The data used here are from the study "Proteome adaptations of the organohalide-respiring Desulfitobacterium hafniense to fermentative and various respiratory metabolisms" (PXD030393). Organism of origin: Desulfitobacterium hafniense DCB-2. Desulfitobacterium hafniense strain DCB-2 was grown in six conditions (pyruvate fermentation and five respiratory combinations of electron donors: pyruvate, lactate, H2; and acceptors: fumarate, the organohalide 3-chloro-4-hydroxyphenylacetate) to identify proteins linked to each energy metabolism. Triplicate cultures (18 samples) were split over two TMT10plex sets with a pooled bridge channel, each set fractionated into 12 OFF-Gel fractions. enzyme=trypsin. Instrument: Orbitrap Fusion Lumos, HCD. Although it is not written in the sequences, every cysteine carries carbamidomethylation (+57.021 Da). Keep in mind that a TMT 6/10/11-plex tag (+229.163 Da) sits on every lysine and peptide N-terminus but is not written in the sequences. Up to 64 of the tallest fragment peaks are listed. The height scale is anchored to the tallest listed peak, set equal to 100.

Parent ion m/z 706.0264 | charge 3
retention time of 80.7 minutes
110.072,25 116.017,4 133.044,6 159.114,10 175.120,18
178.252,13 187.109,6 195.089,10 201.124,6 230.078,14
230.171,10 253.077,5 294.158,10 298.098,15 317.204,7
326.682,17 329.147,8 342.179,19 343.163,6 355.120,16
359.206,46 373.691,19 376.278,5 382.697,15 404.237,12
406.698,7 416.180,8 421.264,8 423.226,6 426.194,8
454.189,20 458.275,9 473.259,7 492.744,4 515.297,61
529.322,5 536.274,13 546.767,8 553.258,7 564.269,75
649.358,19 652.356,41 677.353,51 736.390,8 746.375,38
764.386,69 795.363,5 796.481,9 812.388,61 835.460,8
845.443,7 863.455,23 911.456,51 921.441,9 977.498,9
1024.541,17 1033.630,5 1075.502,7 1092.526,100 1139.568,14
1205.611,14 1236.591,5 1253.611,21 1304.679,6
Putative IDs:
* SSCISVNDIVCHGVPSR: 99%
Error: +8.0 ppm
Matched intensity: 88%
Cleavages seen: 15 of 16
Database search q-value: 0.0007
From protein: Methionine aminopeptidase (map, B8FQ36)
Organism: Desulfitobacterium hafniense
Precursor neutral mass: 2115.057 Da
Order not shown by the fragments: P15-S16
Ions assigned: {"y1": 175.120, "y3": 359.206, "y4": 458.275, "y5": 515.297, "y6": 652.356, "y6++": 326.682, "y7": 812.388, "y7++": 406.698, "y8": 911.456, "y9": 1024.541, "y10": 1139.568, "y11": 1253.611, "b1": 317.204, "b2": 404.237, "b3": 564.269, "b4": 677.353, "b5": 764.386, "b6": 863.455, "b7": 977.498, "b8": 1092.526, "b9": 1205.611, "b10": 1304.679, "y3-NH3": 342.179, "y7-NH3": 795.363, "y11-NH3": 1236.591, "b5-H2O": 746.375, "b6-H2O": 845.443, "b8-NH3": 1075.502, "a3": 536.274, "a4": 649.358, "a5": 736.390, "a6": 835.460, "int. SV-CO": 159.114, "int. SV": 187.109, "int. HG": 195.089, "int. IS": 201.124, "int. ND": 230.078, "int. HGV": 294.158, "int. CH": 298.098, "int. VND": 329.147, "int. NDI": 343.163, "int. CHG": 355.120, "int. SVND": 416.180, "int. VCHG": 454.189, "immonium H": 110.072, "immonium C(cam)": 133.044, "tag ion": 230.171}